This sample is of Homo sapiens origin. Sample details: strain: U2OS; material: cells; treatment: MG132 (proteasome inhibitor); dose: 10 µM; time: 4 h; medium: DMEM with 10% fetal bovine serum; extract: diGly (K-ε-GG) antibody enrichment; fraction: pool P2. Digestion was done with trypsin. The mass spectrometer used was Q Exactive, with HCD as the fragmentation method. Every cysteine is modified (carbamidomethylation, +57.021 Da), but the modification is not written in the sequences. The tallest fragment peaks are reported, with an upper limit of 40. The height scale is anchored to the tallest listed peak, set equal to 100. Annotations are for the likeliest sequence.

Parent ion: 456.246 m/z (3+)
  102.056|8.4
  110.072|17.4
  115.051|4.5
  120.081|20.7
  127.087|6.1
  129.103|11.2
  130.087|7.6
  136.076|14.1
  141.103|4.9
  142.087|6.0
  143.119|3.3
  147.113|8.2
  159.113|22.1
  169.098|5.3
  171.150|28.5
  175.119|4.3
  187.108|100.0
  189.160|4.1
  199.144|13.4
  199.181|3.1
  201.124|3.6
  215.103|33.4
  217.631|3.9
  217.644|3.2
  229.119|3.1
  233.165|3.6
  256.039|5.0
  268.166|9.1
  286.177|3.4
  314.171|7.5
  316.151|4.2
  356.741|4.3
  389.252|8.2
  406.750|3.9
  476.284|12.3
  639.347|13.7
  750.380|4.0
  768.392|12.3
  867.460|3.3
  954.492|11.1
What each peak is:
ion	m/z
a2	187.108
b2	215.103
internal-VV-CO	171.150
imm Y	136.076
y4	639.347
internal-VV	199.144
y5	768.392
y3	476.284
y1-H2O	129.103
y7	954.492
imm E	102.056
y2	389.252
y1	147.113
y1-NH3	130.087
b3	314.171
internal-SVE	316.151
y5-H2O	750.380
internal-VE-CO	201.124
a3	286.177
y6	867.460
internal-VE	229.119
Likeliest peptide: DVVVSVEYSK[+114.0429]K, firm
Calculated mass: 1365.7140 Da | Intensity explained: 70% | Bond coverage: 9 of 10 | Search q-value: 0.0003 | From protein: Solute carrier family 12 member 2 (SLC12A2, P55011) | Species: Homo sapiens | Order not shown by the fragments: D1-V2